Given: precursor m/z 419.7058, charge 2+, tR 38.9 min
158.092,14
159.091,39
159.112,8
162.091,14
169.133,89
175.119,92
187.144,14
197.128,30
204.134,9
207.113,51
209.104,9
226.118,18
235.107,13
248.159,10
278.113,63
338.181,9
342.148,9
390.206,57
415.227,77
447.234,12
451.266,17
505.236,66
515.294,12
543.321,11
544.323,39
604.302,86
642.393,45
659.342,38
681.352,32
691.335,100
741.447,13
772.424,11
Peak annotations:
| m/z | ion |
|---|---|
| 175.119 | y1 |
| 390.206 | y3 |
| 505.236 | y4 |
| 604.302 | y5 |
| 691.335 | y6 |
| 235.107 | b2 |
| 158.092 | y1-NH3 |
| 207.113 | a2 |
Ranked matches:
#1 FSVDNTR	0.99
Mods: none; Elemental formula: C35H55N11O13; Calculated monoisotopic mass: 837.3981 Da; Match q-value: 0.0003; Neutral mass: 837.397 Da

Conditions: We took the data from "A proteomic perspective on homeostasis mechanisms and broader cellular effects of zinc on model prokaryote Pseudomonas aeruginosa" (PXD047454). Species sampled: Pseudomonas aeruginosa PAO1. Sample conditions: material: cells; medium: M9 minimal medium; time: 16 h (mid-log phase). Protease used: trypsin. The instrument was Q Exactive.